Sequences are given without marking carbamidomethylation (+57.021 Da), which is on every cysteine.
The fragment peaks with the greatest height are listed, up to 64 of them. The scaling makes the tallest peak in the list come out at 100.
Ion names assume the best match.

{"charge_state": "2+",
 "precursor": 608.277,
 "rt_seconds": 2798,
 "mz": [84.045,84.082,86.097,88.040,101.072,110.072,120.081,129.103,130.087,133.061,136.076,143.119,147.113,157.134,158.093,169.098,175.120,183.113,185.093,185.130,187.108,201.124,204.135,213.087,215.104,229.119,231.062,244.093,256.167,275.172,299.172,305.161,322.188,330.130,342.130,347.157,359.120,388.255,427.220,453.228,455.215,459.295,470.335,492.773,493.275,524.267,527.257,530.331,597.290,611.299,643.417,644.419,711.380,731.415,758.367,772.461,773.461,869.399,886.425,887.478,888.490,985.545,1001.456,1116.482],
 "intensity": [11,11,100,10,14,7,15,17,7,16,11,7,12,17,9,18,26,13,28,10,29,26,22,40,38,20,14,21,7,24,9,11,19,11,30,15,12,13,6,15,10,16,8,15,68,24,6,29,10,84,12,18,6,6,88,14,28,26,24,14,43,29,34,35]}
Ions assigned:
y(1) +R 175.12
y(2) +F 322.19
y(3) +M 453.23
y(4) +A 524.27
y(5) +S 611.30
y(6) +F 758.37
y(7) +Q 886.43
y(8) +D 1001.46
y(9) +D 1116.48
b(2) +VD 215.10
b(3) +D 330.13
y(1)-NH3 158.09
y(2)-NH3 305.16
y(7)-NH3 869.40
a(2) 187.11
int DDQ 359.12
imm. Q-NH3 84.05
imm. D 88.04
imm. Q 101.07
imm. F 120.08
What it could be: {"VDDQFSAMFR": "99%"}
Modifications: none | Monoisotopic mass: 1214.5390 Da | Share of listed intensity explained: 39% | Cleavages seen: 9 of 9
Another precursor seems to contribute: IDPDEIAALAGK (2+, m/z 606.83): y(1) 147.11, y(2) 204.14, b(2) 229.12, y(3) 275.17, y(4) 388.26, y(5) 459.30, y(6) 530.33, y(7) 643.42, y(8) 772.46

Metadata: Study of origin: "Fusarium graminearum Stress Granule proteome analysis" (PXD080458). The origin of the sample is Fusarium graminearum. Stress granule-enriched fraction separated by SDS-PAGE; bands excised and trypsin digested; EASY-nLC-1000 with PepMap C18, 90 min gradient; Q Exactive, positive mode, data-dependent top-10 HCD. Conditions of this sample: extract: stress granule-enriched fraction. The enzyme used for digestion was trypsin. The instrument used was Q Exactive.